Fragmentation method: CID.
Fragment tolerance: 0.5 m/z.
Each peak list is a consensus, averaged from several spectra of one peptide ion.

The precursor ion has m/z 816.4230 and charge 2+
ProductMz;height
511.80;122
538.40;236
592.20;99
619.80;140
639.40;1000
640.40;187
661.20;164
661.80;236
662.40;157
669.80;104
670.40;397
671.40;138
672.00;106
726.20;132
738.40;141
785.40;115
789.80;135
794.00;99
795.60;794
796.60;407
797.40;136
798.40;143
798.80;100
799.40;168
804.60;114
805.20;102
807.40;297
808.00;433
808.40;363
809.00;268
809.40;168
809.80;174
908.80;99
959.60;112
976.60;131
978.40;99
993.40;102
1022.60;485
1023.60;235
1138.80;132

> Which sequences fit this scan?
YETTDNLGVTHLLR
Posterior probability: 0.99

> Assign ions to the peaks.
511.80,y9^2+
538.40,y4
592.20,b5-H2O
639.40,y5
640.40,y5 M+1
670.40,y12^2+
738.40,y6
795.60,y7
796.60,y7 M+1
807.40,precursor-H2O^2+
808.40,precursor-NH3^2+
993.40,b9
1022.60,y9
1023.60,y9 M+1

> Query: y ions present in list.
y4, y5, y6, y7, y9 and y12.

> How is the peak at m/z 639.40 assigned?
The peak at m/z 639.40 is y5: the last 5 residues (THLLR), charge 1+.

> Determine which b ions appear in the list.
b9.